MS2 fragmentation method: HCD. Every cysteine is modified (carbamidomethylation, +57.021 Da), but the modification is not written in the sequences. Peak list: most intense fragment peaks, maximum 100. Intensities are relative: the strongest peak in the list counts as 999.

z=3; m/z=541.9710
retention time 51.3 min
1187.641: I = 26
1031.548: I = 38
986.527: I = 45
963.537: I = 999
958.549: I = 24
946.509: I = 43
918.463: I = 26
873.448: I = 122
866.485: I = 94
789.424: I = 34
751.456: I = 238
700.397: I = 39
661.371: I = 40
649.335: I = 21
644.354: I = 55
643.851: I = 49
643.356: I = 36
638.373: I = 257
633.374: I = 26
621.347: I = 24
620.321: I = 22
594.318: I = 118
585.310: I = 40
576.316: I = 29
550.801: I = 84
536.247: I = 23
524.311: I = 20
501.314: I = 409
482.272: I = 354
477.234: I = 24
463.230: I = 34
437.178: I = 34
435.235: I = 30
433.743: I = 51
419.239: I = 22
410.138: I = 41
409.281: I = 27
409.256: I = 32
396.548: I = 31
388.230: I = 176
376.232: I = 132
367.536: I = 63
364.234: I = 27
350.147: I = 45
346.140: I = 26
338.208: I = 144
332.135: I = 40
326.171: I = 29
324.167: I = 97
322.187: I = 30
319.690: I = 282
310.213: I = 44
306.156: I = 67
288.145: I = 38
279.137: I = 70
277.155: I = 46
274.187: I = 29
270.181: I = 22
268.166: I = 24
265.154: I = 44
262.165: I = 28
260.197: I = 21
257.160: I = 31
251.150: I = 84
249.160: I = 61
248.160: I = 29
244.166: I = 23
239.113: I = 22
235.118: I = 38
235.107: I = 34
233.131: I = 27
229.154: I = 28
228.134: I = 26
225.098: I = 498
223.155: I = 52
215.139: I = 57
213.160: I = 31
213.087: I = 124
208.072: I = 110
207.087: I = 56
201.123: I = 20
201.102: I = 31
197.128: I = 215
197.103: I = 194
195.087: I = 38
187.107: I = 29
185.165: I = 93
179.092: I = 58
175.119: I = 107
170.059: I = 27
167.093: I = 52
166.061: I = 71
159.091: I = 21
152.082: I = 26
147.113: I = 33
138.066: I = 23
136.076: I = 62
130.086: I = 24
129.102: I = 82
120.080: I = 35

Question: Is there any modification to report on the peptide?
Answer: Yes, the following: cyclisation to pyroglutamate on the N-terminus.

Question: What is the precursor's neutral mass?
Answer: 1622.891 Da; that is (m/z − 1.00728) times 3.

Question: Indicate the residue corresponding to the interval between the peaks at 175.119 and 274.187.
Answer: The interval measures 99.068 and matches valine (V), residue mass 99.068.

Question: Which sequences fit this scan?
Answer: (-17.03)-QLLVSHPDIHLNVR [near certain]

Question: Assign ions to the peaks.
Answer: 963.537 = y8 | 225.098 = int SH | 501.314 = y4 | 482.272 = y8²⁺ | 319.690 = y5²⁺ | 638.373 = y5 | 751.456 = y6 | 197.128 = a2 | 197.103 = int SH-CO | 388.230 = y3 | 338.208 = b3 | 376.232 = y6²⁺ | 213.087 = int PD | 873.448 = b8 | 594.318 = y10²⁺ | 175.119 = y1 | 324.167 = int VSH | 866.485 = y7 | 185.165 = int LV-CO | 251.150 = int IH | 550.801 = y9²⁺ | 306.156 = int VSH-H2O | 207.087 = int SH-H2O | 644.354 = y11²⁺ isotope | 223.155 = int IH-CO | 433.743 = y7²⁺ | 643.851 = y11²⁺ | 350.147 = int HPD | 986.527 = b9 | 310.213 = a3 | 946.509 = y8-NH3 | 585.310 = y10-H2O²⁺ | 661.371 = b6 | 700.397 = y12²⁺ | 235.118 = int HP | 643.356 = b6-H2O | 463.230 = int HPDI | 437.178 = int SHPD | 257.160 = y2-NH3 | 213.160 = int LV | 326.171 = int PDI | 576.316 = int PDIHL | 187.107 = int VS | 274.187 = y2 | 364.234 = int IHL | 633.374 = a6 | 228.134 = int LN | 621.347 = y5-NH3 | 524.311 = b5

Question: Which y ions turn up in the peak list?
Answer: y1, y2, y3, y4, y5, y6, y7, y8, y9, y10, y11 and y12.

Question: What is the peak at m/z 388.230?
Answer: The annotation at m/z 388.230 is y3, which stands for the last 3 residues (NVR), charge 1+.

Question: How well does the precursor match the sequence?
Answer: By calculation the m/z is 541.9704, which means an error of +1.2 ppm.